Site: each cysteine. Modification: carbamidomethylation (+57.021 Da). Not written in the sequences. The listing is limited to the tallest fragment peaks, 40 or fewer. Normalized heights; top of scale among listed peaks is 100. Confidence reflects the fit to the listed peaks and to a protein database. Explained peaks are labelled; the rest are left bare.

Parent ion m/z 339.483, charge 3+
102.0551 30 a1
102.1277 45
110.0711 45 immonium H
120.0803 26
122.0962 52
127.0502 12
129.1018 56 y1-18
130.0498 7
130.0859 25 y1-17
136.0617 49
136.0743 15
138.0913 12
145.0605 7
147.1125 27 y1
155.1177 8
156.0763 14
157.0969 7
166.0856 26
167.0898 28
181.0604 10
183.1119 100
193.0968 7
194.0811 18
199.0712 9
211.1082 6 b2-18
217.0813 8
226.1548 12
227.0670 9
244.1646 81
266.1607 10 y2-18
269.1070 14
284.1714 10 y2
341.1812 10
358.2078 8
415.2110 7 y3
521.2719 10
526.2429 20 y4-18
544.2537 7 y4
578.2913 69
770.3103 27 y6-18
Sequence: EVEDEMHK
Reliability: 99%
Modifications: none
Calculated monoisotopic mass: 1015.4281 Da
Matched intensity: 29%
Cleavages seen: 4 of 7
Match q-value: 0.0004
Protein match: Tubulin beta chain (Q9HGV8)
Measured neutral mass: 1015.427 Da

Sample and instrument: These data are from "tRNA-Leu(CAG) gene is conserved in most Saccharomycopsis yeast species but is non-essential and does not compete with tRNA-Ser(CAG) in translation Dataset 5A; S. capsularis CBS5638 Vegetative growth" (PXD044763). Sample species: Saccharomycopsis capsularis. The sample: strain: CBS5638; material: cells; time: 3 days (vegetative growth); medium: YPD agar. Protein cleavage by trypsin. The instrument used was Q Exactive. Charge deconvolution was applied to those fragments whose charge was readable.